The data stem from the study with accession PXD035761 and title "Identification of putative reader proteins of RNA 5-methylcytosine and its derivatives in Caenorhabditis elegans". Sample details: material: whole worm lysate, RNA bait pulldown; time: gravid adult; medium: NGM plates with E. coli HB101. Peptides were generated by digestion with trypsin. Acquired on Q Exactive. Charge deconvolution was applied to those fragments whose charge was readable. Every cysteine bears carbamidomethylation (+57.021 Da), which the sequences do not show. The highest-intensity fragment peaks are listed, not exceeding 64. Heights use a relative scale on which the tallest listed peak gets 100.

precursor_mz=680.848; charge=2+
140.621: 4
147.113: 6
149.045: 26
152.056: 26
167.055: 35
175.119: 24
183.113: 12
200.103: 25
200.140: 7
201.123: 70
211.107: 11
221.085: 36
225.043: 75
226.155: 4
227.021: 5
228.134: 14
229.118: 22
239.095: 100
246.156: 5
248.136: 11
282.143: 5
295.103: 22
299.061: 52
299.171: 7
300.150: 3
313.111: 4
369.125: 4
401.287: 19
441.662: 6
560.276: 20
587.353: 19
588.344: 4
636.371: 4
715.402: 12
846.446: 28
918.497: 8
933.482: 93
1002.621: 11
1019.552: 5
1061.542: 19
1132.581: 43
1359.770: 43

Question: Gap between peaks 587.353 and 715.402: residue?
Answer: The gap is 128.049, which matches glutamine (Q), residue mass 128.059.

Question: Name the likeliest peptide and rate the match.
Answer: EVAQSMQADLLR - confident, 99%

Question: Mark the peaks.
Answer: 933.48: y8, 201.12: a2, 1132.58: y10, 846.45: y7, 175.12: y1, 229.12: b2, 587.35: y5, 1061.54: y9, 401.29: y3, 715.40: y6, 211.11: b2-H2O, 299.17: int. VAQ, 282.14: b3-H2O, 300.15: b3

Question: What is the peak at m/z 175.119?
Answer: Peak at m/z 175.119, assigned y1: the last residue (R), charge 1+.